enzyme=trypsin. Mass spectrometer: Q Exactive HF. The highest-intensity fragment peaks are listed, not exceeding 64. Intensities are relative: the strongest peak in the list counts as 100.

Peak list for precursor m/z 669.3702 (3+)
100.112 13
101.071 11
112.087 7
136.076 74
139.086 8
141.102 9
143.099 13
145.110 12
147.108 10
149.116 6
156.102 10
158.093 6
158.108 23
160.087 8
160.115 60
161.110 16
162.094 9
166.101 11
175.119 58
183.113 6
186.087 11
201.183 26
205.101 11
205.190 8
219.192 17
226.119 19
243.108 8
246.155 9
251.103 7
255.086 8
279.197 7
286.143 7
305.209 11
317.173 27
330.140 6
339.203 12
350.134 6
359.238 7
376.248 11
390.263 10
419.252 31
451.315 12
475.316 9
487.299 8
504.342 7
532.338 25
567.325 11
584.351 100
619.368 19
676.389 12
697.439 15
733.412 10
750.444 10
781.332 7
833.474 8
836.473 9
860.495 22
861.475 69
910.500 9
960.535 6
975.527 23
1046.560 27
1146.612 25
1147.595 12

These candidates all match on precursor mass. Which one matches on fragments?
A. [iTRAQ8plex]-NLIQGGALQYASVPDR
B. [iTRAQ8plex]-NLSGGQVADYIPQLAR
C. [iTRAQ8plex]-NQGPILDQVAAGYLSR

Answer: B ([iTRAQ8plex]-NLSGGQVADYIPQLAR).

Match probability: 99%
What each peak is: y5 584.351 | Imm-Y 136.076 | b6 861.475 | y1 175.119 | b1 419.252 | y9 1046.560 | b2 532.338 | b9 1146.612 | y8 975.527 | y7 860.495 | b3 619.368 | int(PQ) 226.119 | y6 697.439 | b4 676.389 | int(IPQ) 339.203 | Imm-Q 101.071 | y5-NH3 567.325 | int(GQ) 186.087 | b5 733.412 | y2 246.155 | int(GGQ) 243.108 | a6 833.474 | y4 487.299 | a2 504.342 | Imm-R-NH3 112.087 | y3 359.238 | y1-NH3 158.093 | int(SGGQ) 330.140 | b7 960.535 | int(ADY) 350.134